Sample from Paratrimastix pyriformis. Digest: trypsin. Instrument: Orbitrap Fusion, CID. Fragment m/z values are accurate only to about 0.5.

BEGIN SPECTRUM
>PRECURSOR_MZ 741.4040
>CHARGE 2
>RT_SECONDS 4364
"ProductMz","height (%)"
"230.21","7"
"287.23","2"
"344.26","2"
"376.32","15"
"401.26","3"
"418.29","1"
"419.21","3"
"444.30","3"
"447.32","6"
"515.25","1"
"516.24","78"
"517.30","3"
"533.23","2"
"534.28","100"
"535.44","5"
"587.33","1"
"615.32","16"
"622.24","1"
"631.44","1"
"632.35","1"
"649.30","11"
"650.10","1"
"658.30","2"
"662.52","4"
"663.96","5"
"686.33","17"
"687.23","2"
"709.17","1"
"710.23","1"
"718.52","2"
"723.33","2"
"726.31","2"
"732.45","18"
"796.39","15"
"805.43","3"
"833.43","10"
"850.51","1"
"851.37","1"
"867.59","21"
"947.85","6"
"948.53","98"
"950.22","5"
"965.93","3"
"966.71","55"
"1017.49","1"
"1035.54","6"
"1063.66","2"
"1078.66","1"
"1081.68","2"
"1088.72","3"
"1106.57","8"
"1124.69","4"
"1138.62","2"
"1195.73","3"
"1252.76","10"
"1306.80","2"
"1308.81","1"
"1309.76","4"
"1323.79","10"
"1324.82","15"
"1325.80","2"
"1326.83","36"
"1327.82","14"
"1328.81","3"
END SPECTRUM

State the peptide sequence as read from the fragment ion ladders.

The precursor at m/z 741.4040 with charge 2+ has a neutral mass of 1480.793 Da.

y ladder (C-terminus first), start = water + proton (19.018):
y1 376.32: +357.30 = K(+229.16)
y2 447.32: +71.00 = A
y3 534.28: +86.96 = S
y4 649.30: +115.02 = D
y5 796.39: +147.09 = F
y6 867.59: +71.20 = A
y7 966.71: +99.12 = V
y8 1081.68: +114.97 = D
y? 1195.73: +114.05 = a gap consistent with N, or G + G
Last y -> MH+ (whole peptide): 286.07 = G with the terminal +229.16

In the b series, reading runs from the N-terminus and begins at a proton (1.007):
b1 287.23: +286.22 = G with the terminal +229.16
b2 344.26: +57.03 = G
b3 401.26: +57.00 = G
b4 516.24: +114.98 = D
b5 615.32: +99.08 = V
b6 686.33: +71.01 = A
b7 833.43: +147.10 = F
b8 948.53: +115.10 = D
b9 1035.54: +87.01 = S
b10 1106.57: +71.03 = A
Whole peptide (MH+, less water) minus the last b ion: 357.22 = K(+229.16)

Sequence matched: (+229.16)-GGGDVAFDSAK(+229.16) (theoretical mass 1480.793 Da).

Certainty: near certain
Assignments:
b1: 287.23
b2: 344.26
y1: 376.32
b3: 401.26
y2: 447.32
b4: 516.24
y3: 534.28
y3 iso1: 535.44
b5: 615.32
y4: 649.30
y4 iso1: 650.10
b6: 686.33
b6 iso1: 687.23
precursor-H2O++: 732.45
y5: 796.39
a7: 805.43
b7: 833.43
y6: 867.59
b8: 948.53
y7: 966.71
b9-H2O: 1017.49
b9: 1035.54
y8-H2O: 1063.66
y8: 1081.68
b10: 1106.57
y10: 1195.73